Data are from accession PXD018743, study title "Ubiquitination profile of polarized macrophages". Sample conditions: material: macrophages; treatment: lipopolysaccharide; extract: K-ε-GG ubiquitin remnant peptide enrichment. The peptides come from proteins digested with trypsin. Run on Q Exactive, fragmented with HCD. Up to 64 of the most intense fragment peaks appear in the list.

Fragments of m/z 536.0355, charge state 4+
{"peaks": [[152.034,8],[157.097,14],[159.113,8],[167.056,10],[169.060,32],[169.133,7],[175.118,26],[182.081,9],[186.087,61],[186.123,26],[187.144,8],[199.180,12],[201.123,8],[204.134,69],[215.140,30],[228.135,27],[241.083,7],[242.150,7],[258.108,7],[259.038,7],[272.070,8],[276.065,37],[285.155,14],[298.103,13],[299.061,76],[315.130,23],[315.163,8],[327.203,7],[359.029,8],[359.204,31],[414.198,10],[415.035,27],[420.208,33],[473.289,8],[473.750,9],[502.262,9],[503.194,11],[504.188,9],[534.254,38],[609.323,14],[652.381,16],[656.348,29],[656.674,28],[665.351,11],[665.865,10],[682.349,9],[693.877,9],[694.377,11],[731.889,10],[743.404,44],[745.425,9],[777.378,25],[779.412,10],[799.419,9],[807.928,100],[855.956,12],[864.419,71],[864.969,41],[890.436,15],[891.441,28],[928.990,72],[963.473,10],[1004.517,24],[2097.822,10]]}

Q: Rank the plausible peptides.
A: VGQEIEVRPGIVSK[GG]DSEGK, 99%

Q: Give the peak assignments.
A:
157.097	b2
186.123	y2-H2O
204.134	y2
285.155	b3
315.130	int. GQE
315.163	y3-H2O
414.198	b4
420.208	y4
693.877	y12²⁺
694.377	y12²⁺ 13C
743.404	y13²⁺
777.378	y6
799.419	y14-NH3²⁺
807.928	y14²⁺
855.956	y15-NH3²⁺
928.990	y16²⁺
963.473	y8